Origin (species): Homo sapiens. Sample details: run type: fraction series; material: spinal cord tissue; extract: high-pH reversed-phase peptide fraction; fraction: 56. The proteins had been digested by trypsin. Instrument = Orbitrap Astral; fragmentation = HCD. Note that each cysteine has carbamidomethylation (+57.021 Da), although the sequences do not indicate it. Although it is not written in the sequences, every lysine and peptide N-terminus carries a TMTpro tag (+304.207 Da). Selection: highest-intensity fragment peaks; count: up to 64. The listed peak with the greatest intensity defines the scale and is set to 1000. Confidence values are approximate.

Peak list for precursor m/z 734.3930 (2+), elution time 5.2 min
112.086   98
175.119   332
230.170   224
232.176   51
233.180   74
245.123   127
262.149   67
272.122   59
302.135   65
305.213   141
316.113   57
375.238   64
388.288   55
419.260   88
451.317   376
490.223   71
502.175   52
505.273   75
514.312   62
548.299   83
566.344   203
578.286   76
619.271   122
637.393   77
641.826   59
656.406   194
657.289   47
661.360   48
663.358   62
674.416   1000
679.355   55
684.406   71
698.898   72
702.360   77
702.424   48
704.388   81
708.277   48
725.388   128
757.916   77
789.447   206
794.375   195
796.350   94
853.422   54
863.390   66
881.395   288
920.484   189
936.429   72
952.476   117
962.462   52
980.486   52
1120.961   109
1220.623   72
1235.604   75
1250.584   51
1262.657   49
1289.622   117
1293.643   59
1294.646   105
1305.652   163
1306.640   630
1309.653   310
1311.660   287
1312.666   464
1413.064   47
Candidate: NEMDSVIISR
Confidence: 99%
Calculated monoisotopic mass: 1466.7724 Da; From protein: Protein PALS1 (PALS1, Q8N3R9); Residues: 273-282; Stretches of unproven order: none
Peaks accounted for:
112.086   98 = imm(R-NH3)
175.119   332 = y1
230.170   224 = ?
232.176   51 = ?
233.180   74 = ?
245.123   127 = y2-NH3
262.149   67 = y2
272.122   59 = ?
302.135   65 = internal DSV
305.213   141 = tag ion
316.113   57 = ?
375.238   64 = y3
388.288   55 = ?
419.260   88 = b1
451.317   376 = ?
490.223   71 = ?
502.175   52 = ?
505.273   75 = ?
514.312   62 = ?
548.299   83 = b2
566.344   203 = ?
578.286   76 = ?
619.271   122 = ?
637.393   77 = ?
641.826   59 = ?
656.406   194 = y6-H2O
657.289   47 = ?
661.360   48 = ?
663.358   62 = ?
674.416   1000 = y6
679.355   55 = ?
684.406   71 = ?
698.898   72 = ?
702.360   77 = ?
702.424   48 = ?
704.388   81 = ?
708.277   48 = ?
725.388   128 = precursor-H2O²⁺
757.916   77 = ?
789.447   206 = y7
794.375   195 = b4
796.350   94 = ?
853.422   54 = ?
863.390   66 = b5-H2O
881.395   288 = b5
920.484   189 = y8
936.429   72 = ?
952.476   117 = a6
962.462   52 = b6-H2O
980.486   52 = b6
1120.961   109 = ?
1220.623   72 = ?
1235.604   75 = ?
1250.584   51 = ?
1262.657   49 = ?
1289.622   117 = ?
1293.643   59 = b9
1294.646   105 = ?
1305.652   163 = ?
1306.640   630 = ?
1309.653   310 = ?
1311.660   287 = ?
1312.666   464 = ?
1413.064   47 = ?